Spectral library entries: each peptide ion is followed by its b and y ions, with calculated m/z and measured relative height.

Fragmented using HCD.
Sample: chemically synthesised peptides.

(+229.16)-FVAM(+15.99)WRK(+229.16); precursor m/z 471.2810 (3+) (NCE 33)
376.276	100 y1
547.344	71 b3
476.307	53 b2
359.732	44 y3(2+)
377.239	28 b1
694.380	14 b4
518.302	13 y6(2+)
518.784	10 b6(2+)
266.692	8 y2(2+)
468.768	5 y5(2+)
1035.597	4 y6
433.249	2 y4(2+)

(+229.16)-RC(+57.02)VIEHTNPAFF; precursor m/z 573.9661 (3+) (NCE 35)
620.327	100 b8(2+)
512.782	22 b6(2+)
668.853	21 b9(2+)
704.372	17 b10(2+)
313.155	15 y2
166.086	13 y1
444.252	12 b5(2+)
563.305	11 b7(2+)
887.497	8 b5
481.245	2 y4
758.454	2 b4
1024.556	2 b6
546.302	1 b2
645.370	1 b3
1239.647	1 b8

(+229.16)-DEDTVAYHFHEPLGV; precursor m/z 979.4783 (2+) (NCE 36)
1023.483	100 b7
860.420	82 b6
580.775	78 b8(2+)
787.360	51 b11(2+)
654.309	39 b9(2+)
789.383	39 b5
589.267	34 b3
385.245	33 y4
1160.542	33 b8
722.838	32 b10(2+)
690.314	17 b4
1307.611	16 b9
345.197	14 b1
835.886	11 b12(2+)
651.346	10 y6
288.192	6 y3
474.240	6 b2
892.428	4 b13(2+)
935.473	4 y8
175.108	3 y2
514.287	3 y5
798.414	3 y7
1444.669	3 b10
1573.712	3 b11
920.939	2 b14(2+)
118.086	1 y1

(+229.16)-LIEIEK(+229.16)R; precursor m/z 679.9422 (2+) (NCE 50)
175.119	100 y1
343.254	98 b1
585.381	72 b3
532.377	40 y2
456.338	36 b2
774.503	12 y4
827.508	10 b5
698.465	9 b4
1016.630	8 y6

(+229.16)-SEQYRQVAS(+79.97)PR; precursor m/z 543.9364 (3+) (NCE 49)
175.119	100 y1
272.172	91 y2
574.303	53 b3
447.238	51 b5(2+)
446.245	43 b2
511.267	24 b6(2+)
317.202	16 b1
737.367	13 b4
560.801	9 b7(2+)

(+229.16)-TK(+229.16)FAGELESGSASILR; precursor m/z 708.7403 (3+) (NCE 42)
546.826	100 b6(2+)
175.119	98 y1
667.890	37 b8(2+)
790.442	35 y8
603.368	34 b7(2+)
418.276	26 b3(2+)
482.305	23 b5(2+)
344.742	21 b2(2+)
453.794	21 b4(2+)
331.218	19 b1
739.916	19 b10(2+)
703.410	18 y7
783.432	15 b11(2+)
919.484	15 y9
711.406	14 b9(2+)
288.203	13 y2
1032.568	13 y10
488.319	11 y4
559.356	11 y5
1218.632	11 y12
401.287	8 y3
1289.670	8 y13
1092.645	7 b6
646.388	6 y6
862.467	5 b13(2+)
1436.738	5 y14
688.476	4 b2
906.581	4 b4
818.951	3 b12(2+)
835.544	3 b3
963.603	3 b5
1161.611	3 y11
897.502	2 y15(2+)
975.551	2 b15(2+)
1205.729	2 b7
1334.772	2 b8